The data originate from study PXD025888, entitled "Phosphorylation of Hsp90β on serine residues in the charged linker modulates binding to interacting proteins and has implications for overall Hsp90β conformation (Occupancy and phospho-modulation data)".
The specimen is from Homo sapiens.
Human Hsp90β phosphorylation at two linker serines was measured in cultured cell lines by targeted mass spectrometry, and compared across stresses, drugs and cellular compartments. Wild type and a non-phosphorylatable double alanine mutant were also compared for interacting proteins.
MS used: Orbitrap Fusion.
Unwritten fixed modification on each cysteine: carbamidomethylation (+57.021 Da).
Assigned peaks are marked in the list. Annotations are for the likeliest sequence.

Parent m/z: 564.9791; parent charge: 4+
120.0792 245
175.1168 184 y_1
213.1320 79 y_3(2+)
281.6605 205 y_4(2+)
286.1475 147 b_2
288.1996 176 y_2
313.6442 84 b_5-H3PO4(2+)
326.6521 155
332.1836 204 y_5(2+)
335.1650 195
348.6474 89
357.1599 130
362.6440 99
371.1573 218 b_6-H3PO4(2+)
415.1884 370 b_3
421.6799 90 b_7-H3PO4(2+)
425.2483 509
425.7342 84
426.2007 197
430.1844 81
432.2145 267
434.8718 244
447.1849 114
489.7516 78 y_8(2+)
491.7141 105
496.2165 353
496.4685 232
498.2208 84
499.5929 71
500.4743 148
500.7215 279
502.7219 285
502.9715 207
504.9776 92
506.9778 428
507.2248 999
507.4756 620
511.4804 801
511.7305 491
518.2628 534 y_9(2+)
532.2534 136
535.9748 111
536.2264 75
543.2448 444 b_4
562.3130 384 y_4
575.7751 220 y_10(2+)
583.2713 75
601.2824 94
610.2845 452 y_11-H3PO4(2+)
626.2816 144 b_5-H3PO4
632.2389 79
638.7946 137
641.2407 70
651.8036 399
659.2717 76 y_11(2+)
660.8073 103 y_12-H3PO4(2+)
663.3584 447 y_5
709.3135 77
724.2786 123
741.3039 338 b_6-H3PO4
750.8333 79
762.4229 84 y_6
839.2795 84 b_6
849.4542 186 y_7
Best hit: REEQT(ph)DTS(ph)DGESVTHHIR
Confidence: highly likely, 95%
Modifications: phosphorylation on T5 and phosphorylation on S8
Precursor mass error: +1.2 ppm
Explained intensity: 37%
Order not fixed by the main ion series: R1-E2, T5-D6